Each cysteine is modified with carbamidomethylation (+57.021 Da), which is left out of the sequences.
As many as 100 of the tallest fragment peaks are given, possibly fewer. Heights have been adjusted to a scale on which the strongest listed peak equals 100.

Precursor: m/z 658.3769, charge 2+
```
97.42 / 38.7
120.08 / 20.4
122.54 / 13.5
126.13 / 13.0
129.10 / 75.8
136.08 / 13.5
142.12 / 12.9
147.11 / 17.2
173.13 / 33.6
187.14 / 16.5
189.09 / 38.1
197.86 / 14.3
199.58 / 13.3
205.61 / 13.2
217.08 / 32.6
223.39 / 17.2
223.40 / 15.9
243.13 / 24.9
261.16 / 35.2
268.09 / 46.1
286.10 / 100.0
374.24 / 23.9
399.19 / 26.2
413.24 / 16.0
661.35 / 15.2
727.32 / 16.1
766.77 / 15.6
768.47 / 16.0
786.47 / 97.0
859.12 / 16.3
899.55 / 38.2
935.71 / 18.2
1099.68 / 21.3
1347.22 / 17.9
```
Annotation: 129.10 (y1-H2O), 147.11 (y1), 189.09 (a2), 217.08 (b2), 243.13 (internal-IE), 261.16 (y2), 286.10 (b3-H2O), 374.24 (y3), 399.19 (b4-H2O), 413.24 (internal-LIEG), 768.47 (y7-H2O), 786.47 (y7), 899.55 (y8), 1099.68 (y10)
Ranked matches:
- DTSLIEGIILNK	99%
PTMs: none
Molecular formula: C58H102N14O20
Calculated mass: 1314.7395 Da
Share of listed intensity explained: 60%
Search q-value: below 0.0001
Species: Nitrososphaera viennensis
Observed mass: 1314.739 Da

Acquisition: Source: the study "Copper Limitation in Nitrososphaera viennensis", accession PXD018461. Sample origin: Nitrososphaera viennensis EN76. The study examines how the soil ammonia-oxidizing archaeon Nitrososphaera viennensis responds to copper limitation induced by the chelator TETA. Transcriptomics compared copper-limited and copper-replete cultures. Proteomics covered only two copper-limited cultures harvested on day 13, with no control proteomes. Sample details: strain: EN76; material: cells; treatment: copper limitation (TETA chelator); time: 13 days; extract: TRIzol protein extract. Digestion: trypsin. Instrument of acquisition: Q Exactive Plus. Fragments with a clear isotope pattern were recalculated as singly charged ions.